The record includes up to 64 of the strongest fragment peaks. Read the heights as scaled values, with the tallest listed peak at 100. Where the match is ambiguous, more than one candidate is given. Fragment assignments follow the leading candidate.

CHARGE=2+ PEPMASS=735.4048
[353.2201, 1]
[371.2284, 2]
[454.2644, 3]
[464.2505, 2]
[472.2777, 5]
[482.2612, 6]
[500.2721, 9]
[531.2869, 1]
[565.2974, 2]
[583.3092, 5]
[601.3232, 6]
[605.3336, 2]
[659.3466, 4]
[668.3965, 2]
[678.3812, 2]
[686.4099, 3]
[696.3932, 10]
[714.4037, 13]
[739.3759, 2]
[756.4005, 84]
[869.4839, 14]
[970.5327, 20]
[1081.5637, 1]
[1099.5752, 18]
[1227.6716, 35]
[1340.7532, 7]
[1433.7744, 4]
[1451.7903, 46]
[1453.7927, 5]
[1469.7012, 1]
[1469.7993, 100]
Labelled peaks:
ion	m/z
y4	531.2869
y6 +GA	659.3466
y7 +P	756.4005
y8 +L	869.4839
y9 +T	970.5327
y10 +E	1099.5752
y11 +K	1227.6716
y12 +I	1340.7532
b3 +EIK	371.2284
b4 +E	500.2721
b5 +T	601.3232
b6 +L	714.4037
y7-NH3	739.3759
y10-H2O	1081.5637
y11-H2O(2+)	605.3336
b3-H2O	353.2201
b4-H2O	482.2612
b5-H2O	583.3092
b6-H2O	696.3932
a4	472.2777
a6	686.4099
precursor	1469.7993
Proposed peptide: EIKETLPGAQVER
Probability: 99%
Molecular formula: C63H108N18O22; Mass error: +4.4 ppm; Explained intensity: 84%; Bonds covered: 8 of 12; Protein: Glycine zipper 2TM domain-containing protein (D1631_14620, A0A3M7LBG9); Location: 87-99; Organism: Chryseobacterium nematophagum; Measured neutral mass: 1468.795 Da; Order not fixed by the main ion series: G8-A9, Q10-R13

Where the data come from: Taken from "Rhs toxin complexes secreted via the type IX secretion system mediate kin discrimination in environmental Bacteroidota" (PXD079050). The sample was obtained from Chryseobacterium nematophagum. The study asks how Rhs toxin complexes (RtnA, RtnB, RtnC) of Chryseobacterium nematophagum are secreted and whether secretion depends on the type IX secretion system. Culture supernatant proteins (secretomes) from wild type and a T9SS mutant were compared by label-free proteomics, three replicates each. Conditions of this sample: material: culture supernatant (secreted proteins); time: overnight culture; extract: TCA precipitation. For digestion, trypsin was used. The data come from timsTOF HT.